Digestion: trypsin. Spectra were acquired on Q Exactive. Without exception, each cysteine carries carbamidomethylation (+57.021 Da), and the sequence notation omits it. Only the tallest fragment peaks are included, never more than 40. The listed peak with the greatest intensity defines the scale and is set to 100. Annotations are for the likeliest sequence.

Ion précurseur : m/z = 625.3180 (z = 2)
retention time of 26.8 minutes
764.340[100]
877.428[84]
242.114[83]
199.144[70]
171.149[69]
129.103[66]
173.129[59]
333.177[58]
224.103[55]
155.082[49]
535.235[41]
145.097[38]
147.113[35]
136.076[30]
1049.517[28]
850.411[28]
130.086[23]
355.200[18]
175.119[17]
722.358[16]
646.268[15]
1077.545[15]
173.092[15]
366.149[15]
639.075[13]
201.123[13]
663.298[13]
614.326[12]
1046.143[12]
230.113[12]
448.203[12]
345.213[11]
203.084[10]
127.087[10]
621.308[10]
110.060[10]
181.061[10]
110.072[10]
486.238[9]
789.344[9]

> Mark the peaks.
y1 at 147.11, y3 at 333.18, y4 at 448.20, y5 at 535.24, y6 at 663.30, y7 at 764.34, y8 at 877.43, y10 at 1077.55, b2 at 173.09, y1-H2O at 129.10, y1-NH3 at 130.09, y6-NH3 at 646.27, b2-H2O at 155.08, b3-H2O at 242.11, b4-H2O at 355.20, a2 at 145.10, internal SI-CO at 173.13, internal SI at 201.12, internal TQ at 230.11

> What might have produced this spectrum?
ATSIITQSDGEK 0.99

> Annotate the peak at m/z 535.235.
The ion y5 accounts for m/z 535.235: the last 5 residues (SDGEK), charge 1+.